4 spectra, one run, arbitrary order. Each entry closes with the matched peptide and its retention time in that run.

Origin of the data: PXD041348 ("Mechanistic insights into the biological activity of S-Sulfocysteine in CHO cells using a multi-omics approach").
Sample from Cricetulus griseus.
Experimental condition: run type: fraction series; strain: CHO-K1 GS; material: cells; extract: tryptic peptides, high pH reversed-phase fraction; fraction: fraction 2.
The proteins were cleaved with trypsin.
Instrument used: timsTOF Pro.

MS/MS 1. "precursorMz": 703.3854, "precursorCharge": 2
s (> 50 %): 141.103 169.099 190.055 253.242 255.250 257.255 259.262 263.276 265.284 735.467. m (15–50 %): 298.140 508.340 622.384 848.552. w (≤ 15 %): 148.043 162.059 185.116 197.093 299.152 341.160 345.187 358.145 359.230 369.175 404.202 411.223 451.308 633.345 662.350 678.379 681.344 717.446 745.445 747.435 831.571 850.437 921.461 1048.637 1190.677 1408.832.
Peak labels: b1 190.055, y4 735.467, y3 622.384, y2 508.340, y5 848.552, PAE internal 298.140, APAE internal 369.175, PAEI internal 411.223, y7 1048.637, a1 162.059, b2-CH4SO 197.093, b3 358.145
Peptide call: [Acetyl]-M[Oxidation]APAEILNGK[TMTpro], probability 99%
Elution time: 108.5 minutes

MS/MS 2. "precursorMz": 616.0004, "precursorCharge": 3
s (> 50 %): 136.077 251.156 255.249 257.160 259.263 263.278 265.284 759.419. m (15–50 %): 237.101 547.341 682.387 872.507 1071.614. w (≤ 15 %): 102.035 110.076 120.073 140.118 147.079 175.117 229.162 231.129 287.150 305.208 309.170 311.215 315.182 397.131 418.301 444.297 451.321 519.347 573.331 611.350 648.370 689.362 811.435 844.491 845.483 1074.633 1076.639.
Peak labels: imm Y 136.077, b4 759.419, b2 547.341, b5 872.507, y3 682.387, y2 611.350, b1 418.301, y1 451.321, a2 519.347, y4 811.435
Peptide call: [TMTpro]-LEPDLYEAC[Carbamidomethyl]K[TMTpro], probability 99%
Elution time: 108.6 minutes

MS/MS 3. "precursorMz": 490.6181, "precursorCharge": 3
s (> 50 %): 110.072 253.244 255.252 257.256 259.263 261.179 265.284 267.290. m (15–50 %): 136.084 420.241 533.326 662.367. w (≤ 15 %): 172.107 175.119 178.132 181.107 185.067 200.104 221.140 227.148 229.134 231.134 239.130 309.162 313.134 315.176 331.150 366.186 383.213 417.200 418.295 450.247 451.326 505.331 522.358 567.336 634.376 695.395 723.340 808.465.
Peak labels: imm H 110.072, b1 420.241, b2 533.326, b3 662.367, y5 567.336, y1 175.119, a3 634.376, y3-NH3 366.186, y6 695.395, a2 505.331, QALH internal 450.247, y3 383.213
Peptide call: [TMTpro]-DLEIQALHAR, probability 99%
Elution time: 83.7 minutes

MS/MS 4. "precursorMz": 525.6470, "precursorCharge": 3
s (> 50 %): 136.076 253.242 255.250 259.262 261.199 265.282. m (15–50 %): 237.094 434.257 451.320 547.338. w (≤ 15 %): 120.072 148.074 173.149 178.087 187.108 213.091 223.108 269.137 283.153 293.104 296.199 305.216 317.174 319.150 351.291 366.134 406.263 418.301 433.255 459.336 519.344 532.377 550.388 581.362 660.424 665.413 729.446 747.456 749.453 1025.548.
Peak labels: imm Y 136.076, b1 434.257, b2 547.338, y1 451.320, a2 519.344, b3 660.424, y3 665.413, y2 550.388, b4-H2O 729.446, b4 747.456, a1 406.263, tag ion 305.216, b6 1025.548, y2-H2O 532.377
Peptide call: [TMTpro]-EIISYDVK[TMTpro], probability 99%
Elution time: 104.3 minutes